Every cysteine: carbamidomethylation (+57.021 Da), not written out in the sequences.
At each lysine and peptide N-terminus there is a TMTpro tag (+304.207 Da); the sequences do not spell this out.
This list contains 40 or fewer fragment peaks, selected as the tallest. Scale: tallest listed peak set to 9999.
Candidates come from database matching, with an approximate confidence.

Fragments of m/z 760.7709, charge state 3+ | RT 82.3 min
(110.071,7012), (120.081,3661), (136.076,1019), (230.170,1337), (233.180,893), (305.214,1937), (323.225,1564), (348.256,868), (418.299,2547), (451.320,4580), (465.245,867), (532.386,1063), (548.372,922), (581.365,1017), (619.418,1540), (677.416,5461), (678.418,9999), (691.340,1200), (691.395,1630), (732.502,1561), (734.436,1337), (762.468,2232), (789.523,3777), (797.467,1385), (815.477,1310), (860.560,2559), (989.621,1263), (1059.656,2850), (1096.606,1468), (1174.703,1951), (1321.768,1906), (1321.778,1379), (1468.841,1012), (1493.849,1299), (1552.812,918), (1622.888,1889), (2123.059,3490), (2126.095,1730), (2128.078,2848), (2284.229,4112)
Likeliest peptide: LLSLGAQANFFHPEK - low, 60%; or something else - low, 40%
Measured neutral mass: 2279.291 Da
Fragment annotation:
110.071,immonium H
120.081,immonium F
305.214,whole tag
418.299,b1
451.320,y1
677.416,y3

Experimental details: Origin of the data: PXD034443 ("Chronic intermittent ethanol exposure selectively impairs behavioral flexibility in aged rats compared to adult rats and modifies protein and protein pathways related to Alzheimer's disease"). This one is from Rattus norvegicus. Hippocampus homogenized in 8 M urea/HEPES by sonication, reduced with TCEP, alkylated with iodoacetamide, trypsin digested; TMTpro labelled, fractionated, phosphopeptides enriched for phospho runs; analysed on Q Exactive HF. Sample conditions: material: hippocampus; time: aged (70 weeks old at start); tmt mix: ethanol gavage and water gavage rats; fraction: 21. The protein sample was treated with trypsin for digestion. The instrument was Q Exactive HF.